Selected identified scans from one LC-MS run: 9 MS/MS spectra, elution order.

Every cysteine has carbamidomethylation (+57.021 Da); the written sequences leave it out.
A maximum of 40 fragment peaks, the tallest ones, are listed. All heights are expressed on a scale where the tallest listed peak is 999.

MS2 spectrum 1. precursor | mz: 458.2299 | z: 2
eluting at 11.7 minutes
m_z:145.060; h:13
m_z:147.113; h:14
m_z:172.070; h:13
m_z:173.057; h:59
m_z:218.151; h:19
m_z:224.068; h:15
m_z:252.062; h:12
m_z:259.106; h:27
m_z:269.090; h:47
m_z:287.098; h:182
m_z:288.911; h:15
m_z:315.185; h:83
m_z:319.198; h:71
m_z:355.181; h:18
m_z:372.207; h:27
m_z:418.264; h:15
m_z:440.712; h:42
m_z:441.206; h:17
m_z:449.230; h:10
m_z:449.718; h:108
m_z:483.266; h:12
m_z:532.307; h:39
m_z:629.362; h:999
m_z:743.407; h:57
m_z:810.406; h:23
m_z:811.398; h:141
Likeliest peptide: DGNPNVTAK, confident, 99%
Modifications: none
Protein match: phosphoenolpyruvate carboxylase (CEY00_Acc28561, A0A2R6PH86)
Ions assigned:
| m/z | ion |
|---|---|
| 629.36 | y6 |
| 287.10 | b3 |
| 449.72 | prec-NH3++ |
| 315.19 | y6++ |
| 319.20 | y3 |
| 173.06 | b2 |
| 743.41 | y7 |
| 269.09 | b3-H2O |
| 532.31 | y5 |
| 372.21 | y7++ |
| 259.11 | a3 |
| 218.15 | y2 |
| 418.26 | y4 |
| 147.11 | y1 |
| 145.06 | a2 |
| 172.07 | int(GN) |
| 449.23 | prec-H2O++ |

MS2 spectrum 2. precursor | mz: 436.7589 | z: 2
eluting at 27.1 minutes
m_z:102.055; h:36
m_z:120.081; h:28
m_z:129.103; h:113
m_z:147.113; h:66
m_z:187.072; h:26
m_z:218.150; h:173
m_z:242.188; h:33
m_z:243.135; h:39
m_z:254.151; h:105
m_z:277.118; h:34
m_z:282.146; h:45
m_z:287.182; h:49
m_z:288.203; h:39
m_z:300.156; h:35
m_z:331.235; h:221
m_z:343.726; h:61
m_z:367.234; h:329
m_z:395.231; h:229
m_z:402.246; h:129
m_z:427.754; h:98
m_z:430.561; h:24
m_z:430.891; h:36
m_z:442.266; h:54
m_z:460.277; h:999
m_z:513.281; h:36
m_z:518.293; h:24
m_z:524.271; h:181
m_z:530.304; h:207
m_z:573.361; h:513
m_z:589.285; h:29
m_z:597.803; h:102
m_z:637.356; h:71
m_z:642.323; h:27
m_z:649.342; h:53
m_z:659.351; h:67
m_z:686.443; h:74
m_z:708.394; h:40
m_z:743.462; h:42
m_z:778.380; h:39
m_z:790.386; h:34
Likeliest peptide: EGIIEIAK, confident, 99%
Modifications: none
Ions assigned:
| m/z | ion |
|---|---|
| 460.28 | y4 |
| 573.36 | y5 |
| 395.23 | b4-H2O |
| 331.24 | y3 |
| 524.27 | b5-H2O |
| 218.15 | y2 |
| 129.10 | y1-H2O |
| 427.75 | prec-H2O++ |
| 686.44 | y6 |
| 637.36 | b6-H2O |
| 147.11 | y1 |
| 343.73 | y6++ |
| 442.27 | y4-H2O |
| 287.18 | y5++ |
| 282.15 | b3-H2O |
| 743.46 | y7 |
| 708.39 | b7-H2O |
| 243.14 | int(IE) |
| 102.06 | a1 |
| 300.16 | b3 |
| 187.07 | b2 |

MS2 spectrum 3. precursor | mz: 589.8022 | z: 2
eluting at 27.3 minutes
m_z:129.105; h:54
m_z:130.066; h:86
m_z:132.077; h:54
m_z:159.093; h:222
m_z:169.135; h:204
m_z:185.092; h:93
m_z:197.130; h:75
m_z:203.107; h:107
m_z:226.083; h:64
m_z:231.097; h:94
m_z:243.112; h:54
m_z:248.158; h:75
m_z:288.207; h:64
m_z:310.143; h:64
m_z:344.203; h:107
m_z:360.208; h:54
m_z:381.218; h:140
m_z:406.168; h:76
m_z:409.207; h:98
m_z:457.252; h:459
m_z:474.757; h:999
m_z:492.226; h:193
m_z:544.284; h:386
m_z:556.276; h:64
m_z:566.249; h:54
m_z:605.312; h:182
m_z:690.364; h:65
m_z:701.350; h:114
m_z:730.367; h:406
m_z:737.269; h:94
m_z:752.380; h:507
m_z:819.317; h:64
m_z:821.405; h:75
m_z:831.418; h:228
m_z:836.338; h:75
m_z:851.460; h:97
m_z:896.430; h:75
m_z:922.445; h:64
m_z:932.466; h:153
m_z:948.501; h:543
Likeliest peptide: ETPVFIEDTK, confident, 99%
Modifications: none
Ions assigned:
| m/z | ion |
|---|---|
| 474.76 | y8++ |
| 948.50 | y8 |
| 752.38 | y6 |
| 492.23 | y4 |
| 605.31 | y5 |
| 701.35 | int(PVFIED) |
| 409.21 | b4-H2O |
| 851.46 | y7 |
| 231.10 | b2 |
| 197.13 | int(PV) |
| 248.16 | y2 |
| 310.14 | b3-H2O |
| 556.28 | b5-H2O |

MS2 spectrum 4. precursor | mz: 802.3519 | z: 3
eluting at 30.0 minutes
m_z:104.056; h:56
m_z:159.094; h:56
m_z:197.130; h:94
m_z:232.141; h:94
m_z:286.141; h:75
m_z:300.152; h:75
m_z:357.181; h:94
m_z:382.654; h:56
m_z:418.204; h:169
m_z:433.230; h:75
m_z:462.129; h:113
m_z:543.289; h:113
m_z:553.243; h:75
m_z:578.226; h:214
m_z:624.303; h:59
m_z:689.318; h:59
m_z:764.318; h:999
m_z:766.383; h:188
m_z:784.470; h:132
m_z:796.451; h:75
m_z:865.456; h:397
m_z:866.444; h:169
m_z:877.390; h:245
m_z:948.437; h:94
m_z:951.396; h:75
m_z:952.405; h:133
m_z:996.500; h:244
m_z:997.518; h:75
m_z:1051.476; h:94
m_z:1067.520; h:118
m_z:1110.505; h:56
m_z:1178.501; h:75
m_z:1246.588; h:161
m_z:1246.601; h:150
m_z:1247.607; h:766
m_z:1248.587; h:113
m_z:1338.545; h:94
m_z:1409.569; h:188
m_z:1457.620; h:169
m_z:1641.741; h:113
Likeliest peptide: RPPASGEAVMACDDAIWCGEGR, confident, 99%
Modifications: only the fixed ones
Protein match: Leucine aminopeptidase (CEY00_Acc27654, A0A2R6PL37)
Ions assigned:
| m/z | ion |
|---|---|
| 764.32 | y6 |
| 865.46 | b9 |
| 877.39 | y7 |
| 996.50 | b10 |
| 578.23 | y5 |
| 766.38 | b8 |
| 1409.57 | y12 |
| 1457.62 | b14 |
| 418.20 | y4 |
| 1067.52 | b11 |
| 462.13 | int(ACDD) |
| 1641.74 | b16 |
| 232.14 | y2 |
| 1338.55 | y11 |
| 948.44 | y8 |
| 433.23 | b9++ |
| 1178.50 | y10 |
| 159.09 | immonium W |
| 382.65 | y6++ |

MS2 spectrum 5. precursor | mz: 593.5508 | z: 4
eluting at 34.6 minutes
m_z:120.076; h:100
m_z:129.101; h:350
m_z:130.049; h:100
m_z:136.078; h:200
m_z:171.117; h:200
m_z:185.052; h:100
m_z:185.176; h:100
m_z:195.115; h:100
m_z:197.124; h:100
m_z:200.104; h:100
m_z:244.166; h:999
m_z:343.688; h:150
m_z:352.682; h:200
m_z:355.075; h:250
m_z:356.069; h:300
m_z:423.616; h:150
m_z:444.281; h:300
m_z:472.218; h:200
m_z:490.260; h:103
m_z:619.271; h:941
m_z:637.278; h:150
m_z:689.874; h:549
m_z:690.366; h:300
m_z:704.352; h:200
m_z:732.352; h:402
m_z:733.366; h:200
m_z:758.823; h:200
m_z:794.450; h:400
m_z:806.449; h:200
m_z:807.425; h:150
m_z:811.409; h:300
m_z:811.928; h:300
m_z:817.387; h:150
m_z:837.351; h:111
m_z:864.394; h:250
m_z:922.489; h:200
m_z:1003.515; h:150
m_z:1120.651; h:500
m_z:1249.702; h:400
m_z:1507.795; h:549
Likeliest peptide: ESKYEINEEELRPYFSLPK, fairly confident, 90%
Modifications: none
Protein match: oligopeptidase A (CEY00_Acc05914, A0A2R6RKS5)
Ions assigned:
| m/z | ion |
|---|---|
| 244.17 | y2 |
| 619.27 | b5-H2O |
| 689.87 | y11++ |
| 1507.80 | y12 |
| 1120.65 | y9 |
| 732.35 | b6-H2O |
| 1249.70 | y10 |
| 129.10 | y1-H2O |
| 444.28 | y4 |
| 811.41 | y13++ |
| 864.39 | b7 |
| 136.08 | immonium Y |
| 637.28 | b5 |

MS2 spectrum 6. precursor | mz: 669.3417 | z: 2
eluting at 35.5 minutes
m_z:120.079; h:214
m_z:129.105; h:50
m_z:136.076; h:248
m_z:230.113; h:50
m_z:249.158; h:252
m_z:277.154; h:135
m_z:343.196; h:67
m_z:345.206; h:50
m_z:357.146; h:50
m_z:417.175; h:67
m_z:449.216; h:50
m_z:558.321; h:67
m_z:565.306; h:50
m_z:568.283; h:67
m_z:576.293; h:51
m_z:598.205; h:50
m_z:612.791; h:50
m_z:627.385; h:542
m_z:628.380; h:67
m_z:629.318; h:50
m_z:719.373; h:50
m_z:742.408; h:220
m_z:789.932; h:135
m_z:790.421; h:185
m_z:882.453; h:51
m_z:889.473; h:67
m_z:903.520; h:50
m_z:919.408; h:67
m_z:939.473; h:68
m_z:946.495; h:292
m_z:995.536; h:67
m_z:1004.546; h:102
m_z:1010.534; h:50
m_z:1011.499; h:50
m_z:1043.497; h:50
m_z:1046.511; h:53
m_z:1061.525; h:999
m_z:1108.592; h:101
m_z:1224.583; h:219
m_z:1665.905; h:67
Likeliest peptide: LYDGFDPIIER, confident, 99%
Modifications: none
Protein match: Sucrose-phosphate synthase (CEY00_Acc15447, A0A2R6QMN1)
Ions assigned:
| m/z | ion |
|---|---|
| 1061.53 | y9 |
| 627.39 | y5 |
| 946.50 | y8 |
| 249.16 | a2 |
| 136.08 | immonium Y |
| 742.41 | y6 |
| 1224.58 | y10 |
| 120.08 | immonium F |
| 277.15 | b2 |
| 417.18 | int(GFDP) |
| 889.47 | y7 |
| 612.79 | y10++ |

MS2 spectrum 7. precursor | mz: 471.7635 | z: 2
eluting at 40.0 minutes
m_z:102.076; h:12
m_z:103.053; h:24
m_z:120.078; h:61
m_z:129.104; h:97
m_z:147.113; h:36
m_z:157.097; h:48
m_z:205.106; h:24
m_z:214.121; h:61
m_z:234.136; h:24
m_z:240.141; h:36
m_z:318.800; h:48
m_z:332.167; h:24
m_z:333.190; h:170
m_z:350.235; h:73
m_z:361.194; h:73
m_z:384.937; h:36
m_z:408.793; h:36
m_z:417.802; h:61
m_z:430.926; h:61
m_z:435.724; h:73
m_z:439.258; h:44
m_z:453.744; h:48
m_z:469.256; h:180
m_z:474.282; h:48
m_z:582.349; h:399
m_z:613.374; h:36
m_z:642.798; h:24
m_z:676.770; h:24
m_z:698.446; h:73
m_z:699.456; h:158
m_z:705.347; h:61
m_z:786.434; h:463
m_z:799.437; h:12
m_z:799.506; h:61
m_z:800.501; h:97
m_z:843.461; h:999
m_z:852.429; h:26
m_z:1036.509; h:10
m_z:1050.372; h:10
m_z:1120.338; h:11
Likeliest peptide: VGGFIFFR, confident, 99%
Modifications: none
Ions assigned:
| m/z | ion |
|---|---|
| 843.46 | y7 |
| 786.43 | y6 |
| 582.35 | y4 |
| 469.26 | y3 |
| 129.10 | a2 |
| 361.19 | b4 |
| 120.08 | immonium F |
| 214.12 | b3 |
| 157.10 | b2 |
| 474.28 | b5 |

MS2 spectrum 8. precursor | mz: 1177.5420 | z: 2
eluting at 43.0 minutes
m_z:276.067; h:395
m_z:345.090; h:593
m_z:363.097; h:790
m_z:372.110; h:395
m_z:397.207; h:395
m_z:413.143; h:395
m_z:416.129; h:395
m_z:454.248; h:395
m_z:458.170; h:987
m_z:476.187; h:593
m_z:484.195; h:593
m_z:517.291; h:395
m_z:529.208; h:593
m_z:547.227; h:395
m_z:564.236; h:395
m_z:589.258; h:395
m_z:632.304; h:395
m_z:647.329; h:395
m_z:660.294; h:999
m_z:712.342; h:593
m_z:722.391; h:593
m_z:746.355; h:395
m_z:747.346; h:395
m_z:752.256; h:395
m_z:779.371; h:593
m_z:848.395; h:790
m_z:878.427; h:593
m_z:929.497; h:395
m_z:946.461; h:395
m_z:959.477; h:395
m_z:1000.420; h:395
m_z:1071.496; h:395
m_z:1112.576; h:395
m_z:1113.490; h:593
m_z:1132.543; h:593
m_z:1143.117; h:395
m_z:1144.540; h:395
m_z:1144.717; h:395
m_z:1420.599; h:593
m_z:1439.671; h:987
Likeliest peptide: DCSLLAPGTYYLTEVDSMYR, fairly confident, 90%
Modifications: only the fixed ones
Protein match: Hydroxymethylglutaryl-CoA synthase (CEY00_Acc19966, A0A2R6Q8A7)
Ions assigned:
| m/z | ion |
|---|---|
| 660.29 | b6 |
| 458.17 | b4-H2O |
| 1439.67 | y11 |
| 363.10 | b3 |
| 345.09 | b3-H2O |
| 476.19 | b4 |
| 276.07 | b2 |
| 589.26 | b5 |

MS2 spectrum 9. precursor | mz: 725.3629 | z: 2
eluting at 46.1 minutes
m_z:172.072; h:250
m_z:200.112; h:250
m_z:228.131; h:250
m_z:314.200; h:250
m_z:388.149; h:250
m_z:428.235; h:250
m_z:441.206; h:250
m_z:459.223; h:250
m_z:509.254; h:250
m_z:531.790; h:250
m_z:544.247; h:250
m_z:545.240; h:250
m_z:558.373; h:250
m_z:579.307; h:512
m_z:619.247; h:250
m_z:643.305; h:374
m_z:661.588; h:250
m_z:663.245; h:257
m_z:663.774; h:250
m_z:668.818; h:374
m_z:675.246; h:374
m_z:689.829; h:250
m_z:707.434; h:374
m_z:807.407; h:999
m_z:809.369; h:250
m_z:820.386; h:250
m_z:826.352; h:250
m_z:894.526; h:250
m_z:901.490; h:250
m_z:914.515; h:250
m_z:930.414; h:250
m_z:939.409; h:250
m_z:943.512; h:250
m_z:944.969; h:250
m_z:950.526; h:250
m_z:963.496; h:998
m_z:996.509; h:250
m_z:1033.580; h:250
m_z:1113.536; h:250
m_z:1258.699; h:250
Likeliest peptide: [Gln->pyro-Glu]-QFEVGVLDWFAR, fairly confident, 90%
Modifications: cyclisation to pyroglutamate on the N-terminus
Protein match: Serine decarboxylase (CEY00_Acc11579, A0A2R6R2Q8)
Ions assigned:
| m/z | ion |
|---|---|
| 807.41 | y6 |
| 963.50 | y8 |
| 579.31 | y4 |
| 643.31 | b6 |
| 388.15 | b3 |
| 531.79 | y9++ |
| 544.25 | b5 |

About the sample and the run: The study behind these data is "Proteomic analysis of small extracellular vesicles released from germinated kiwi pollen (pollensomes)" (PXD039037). Organism(s): Actinidia chinensis. Conditions of this sample: material: extracellular vesicles from pollen; treatment: germinated pollen; medium: germination medium (10% sucrose, boric acid, calcium nitrate). Enzymatic digestion was performed using trypsin. Instrument | TripleTOF 6600.